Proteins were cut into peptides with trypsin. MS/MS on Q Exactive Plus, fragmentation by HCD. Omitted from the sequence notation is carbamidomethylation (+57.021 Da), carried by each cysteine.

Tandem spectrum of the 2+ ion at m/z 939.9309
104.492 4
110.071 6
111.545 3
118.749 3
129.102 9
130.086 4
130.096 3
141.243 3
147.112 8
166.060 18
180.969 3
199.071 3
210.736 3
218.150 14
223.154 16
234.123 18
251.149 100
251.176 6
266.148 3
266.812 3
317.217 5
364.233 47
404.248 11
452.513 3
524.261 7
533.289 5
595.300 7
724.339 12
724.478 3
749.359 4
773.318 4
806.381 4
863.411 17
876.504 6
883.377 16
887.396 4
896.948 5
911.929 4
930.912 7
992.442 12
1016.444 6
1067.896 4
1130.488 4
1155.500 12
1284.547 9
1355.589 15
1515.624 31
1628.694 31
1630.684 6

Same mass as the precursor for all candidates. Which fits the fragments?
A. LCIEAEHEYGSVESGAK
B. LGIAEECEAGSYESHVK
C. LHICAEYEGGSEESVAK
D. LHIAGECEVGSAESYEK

Candidate C: LHICAEYEGGSEESVAK.

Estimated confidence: near certain, 99%
Peak annotations: 110.071 immonium H, 129.102 y1-H2O, 130.086 y1-NH3, 147.112 y1, 218.150 y2, 223.154 a2, 251.149 b2, 317.217 y3, 364.233 b3, 404.248 y4, 524.261 b4, 533.289 y5, 595.300 b5, 724.339 b6, 749.359 y7, 806.381 y8, 863.411 y9, 883.377 y16++, 887.396 b7, 930.912 precursor-H2O++, 992.442 y10, 1016.444 b8, 1130.488 b10, 1155.500 y11, 1284.547 y12, 1355.589 y13, 1515.624 y14, 1628.694 y15